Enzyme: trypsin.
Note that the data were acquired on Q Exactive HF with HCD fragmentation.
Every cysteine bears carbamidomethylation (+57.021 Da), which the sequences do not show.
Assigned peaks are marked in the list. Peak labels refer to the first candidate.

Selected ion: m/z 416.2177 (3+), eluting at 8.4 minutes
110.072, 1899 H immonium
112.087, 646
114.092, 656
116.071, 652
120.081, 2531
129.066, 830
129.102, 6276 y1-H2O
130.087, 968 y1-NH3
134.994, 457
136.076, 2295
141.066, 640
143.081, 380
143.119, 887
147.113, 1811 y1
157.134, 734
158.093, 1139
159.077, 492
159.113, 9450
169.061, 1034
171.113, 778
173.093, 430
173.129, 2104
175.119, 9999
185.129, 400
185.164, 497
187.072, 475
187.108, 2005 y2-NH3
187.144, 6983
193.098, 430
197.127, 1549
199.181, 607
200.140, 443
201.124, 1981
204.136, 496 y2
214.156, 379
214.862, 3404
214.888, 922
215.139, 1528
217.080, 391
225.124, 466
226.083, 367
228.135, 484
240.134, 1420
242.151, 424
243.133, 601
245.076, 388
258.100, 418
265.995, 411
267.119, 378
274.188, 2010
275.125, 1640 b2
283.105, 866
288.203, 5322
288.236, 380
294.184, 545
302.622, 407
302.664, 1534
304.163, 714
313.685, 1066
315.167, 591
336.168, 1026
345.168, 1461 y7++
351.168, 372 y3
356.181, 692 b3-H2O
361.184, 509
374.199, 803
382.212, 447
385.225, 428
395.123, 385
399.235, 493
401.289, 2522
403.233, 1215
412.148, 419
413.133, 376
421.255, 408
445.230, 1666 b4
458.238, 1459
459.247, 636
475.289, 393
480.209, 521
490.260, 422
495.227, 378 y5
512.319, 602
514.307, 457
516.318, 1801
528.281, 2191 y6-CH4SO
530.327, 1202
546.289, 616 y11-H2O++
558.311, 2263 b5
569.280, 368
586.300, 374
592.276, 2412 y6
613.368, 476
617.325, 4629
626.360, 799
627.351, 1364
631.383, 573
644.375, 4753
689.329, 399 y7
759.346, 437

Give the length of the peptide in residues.
It contains 12 residues.

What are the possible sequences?
HHVALPPGSM(ox)GK (very strong, 99%)